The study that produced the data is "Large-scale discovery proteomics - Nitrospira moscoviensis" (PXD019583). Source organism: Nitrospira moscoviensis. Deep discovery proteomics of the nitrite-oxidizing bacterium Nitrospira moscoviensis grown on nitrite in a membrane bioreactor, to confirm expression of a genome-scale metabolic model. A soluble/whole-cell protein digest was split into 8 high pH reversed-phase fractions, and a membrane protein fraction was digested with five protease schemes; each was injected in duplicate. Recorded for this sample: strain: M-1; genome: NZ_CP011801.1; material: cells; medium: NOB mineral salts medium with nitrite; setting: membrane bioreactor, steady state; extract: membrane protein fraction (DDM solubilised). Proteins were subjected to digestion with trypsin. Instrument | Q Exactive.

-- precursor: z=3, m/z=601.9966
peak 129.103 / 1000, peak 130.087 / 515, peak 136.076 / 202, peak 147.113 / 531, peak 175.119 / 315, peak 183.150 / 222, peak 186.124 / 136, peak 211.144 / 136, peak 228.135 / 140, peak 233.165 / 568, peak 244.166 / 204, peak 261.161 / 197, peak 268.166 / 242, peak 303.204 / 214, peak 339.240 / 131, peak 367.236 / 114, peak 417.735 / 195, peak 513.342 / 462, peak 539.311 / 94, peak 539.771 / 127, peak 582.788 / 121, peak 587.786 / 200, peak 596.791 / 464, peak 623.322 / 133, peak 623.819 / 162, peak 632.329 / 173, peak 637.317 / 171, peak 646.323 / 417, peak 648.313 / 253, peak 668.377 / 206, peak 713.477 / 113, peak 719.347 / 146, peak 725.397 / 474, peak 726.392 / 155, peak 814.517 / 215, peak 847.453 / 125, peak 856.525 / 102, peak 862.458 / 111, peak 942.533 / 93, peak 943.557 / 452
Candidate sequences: unassigned